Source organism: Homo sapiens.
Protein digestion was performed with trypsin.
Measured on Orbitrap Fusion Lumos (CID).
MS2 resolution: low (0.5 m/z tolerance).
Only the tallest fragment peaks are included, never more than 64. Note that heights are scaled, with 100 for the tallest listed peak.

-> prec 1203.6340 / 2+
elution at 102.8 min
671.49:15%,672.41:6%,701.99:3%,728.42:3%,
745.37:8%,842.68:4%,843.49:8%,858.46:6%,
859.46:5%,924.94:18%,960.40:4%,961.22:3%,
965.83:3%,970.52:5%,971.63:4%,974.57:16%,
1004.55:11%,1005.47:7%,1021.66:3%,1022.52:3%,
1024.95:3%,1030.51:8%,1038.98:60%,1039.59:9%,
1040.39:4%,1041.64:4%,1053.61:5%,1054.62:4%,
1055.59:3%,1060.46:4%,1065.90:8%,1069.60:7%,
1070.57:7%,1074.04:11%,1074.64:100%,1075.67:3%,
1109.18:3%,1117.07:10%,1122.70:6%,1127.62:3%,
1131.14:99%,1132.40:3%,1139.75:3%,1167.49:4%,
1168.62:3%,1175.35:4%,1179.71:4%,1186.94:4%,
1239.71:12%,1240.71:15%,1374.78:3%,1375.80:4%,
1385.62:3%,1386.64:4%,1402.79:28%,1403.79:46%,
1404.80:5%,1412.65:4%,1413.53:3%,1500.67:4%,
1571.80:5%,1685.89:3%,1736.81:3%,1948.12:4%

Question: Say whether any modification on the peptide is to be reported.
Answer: Yes. Present: a TMT 6/10/11-plex tag on the N-terminus.

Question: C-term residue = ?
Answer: That is glutamine (Q).

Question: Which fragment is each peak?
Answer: {"671.49": "b4", "672.41": "b4 isotope", "924.94": "b15(2+)", "970.52": "b7", "971.63": "b7 isotope", "1004.55": "y9", "1005.47": "y9 isotope", "1038.98": "b17(2+)", "1041.64": "a8", "1069.60": "b8", "1074.04": "b18(2+)", "1167.49": "y10", "1168.62": "y10 isotope", "1239.71": "b10", "1374.78": "a11", "1402.79": "b11"}

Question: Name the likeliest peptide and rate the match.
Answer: (tmt)-GRLDNGQVGLYPANYVEAIQ - 99%

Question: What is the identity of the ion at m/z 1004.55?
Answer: The signal at m/z 1004.55 corresponds to y9, namely the last 9 residues (PANYVEAIQ), charge 1+.

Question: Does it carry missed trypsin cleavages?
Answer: Missed cleavages: 1; C-terminal to R2.

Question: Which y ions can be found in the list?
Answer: y9 and y10.

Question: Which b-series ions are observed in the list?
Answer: b4, b7, b8, b10, b11, b15, b17 and b18.